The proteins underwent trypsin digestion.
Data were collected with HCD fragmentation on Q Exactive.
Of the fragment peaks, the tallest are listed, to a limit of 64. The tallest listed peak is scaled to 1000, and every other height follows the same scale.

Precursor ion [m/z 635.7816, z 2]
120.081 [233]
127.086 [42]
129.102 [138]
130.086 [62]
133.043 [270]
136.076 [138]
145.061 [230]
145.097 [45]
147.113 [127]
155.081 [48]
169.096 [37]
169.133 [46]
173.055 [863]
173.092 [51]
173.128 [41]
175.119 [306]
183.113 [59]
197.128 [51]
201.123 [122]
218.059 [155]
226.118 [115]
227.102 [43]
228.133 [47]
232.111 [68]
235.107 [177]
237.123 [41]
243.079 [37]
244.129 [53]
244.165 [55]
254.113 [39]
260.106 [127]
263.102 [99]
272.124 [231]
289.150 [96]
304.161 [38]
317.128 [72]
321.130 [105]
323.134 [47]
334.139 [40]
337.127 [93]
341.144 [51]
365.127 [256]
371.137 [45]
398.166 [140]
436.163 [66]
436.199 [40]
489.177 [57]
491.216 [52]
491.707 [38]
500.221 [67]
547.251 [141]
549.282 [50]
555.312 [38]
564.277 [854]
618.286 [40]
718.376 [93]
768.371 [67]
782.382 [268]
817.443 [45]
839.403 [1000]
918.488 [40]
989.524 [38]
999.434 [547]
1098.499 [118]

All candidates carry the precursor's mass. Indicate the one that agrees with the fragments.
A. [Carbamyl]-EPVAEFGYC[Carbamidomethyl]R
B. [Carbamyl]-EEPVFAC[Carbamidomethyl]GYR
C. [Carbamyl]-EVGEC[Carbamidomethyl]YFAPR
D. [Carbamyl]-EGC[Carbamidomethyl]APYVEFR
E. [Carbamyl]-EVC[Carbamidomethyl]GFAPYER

Answer: E
The b and y ions that match come to 3 for A, 3 for B, 6 for C, 3 for D and 11 for E.

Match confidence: 0.90
What each peak is:
839.403  y7
173.055  b1
564.277  y4
999.434  y8
175.119  y1
133.043  imm(C(cam))
782.382  y6
365.127  int C[Carbamidomethyl]GF
120.081  imm(F)
272.124  b2
145.061  a1
218.059  int C[Carbamidomethyl]G
547.251  y4-NH3
136.076  imm(Y)
260.106  int VC[Carbamidomethyl]
1098.499  y9
317.128  int VC[Carbamidomethyl]G
232.111  int VC[Carbamidomethyl]-CO
500.221  y8^2
436.163  int C[Carbamidomethyl]GFA
489.177  b4
244.129  a2
491.216  y8-H2O^2
618.286  y5-NH3
254.113  b2-H2O
491.707  y8-NH3^2
304.161  y2
169.096  int AP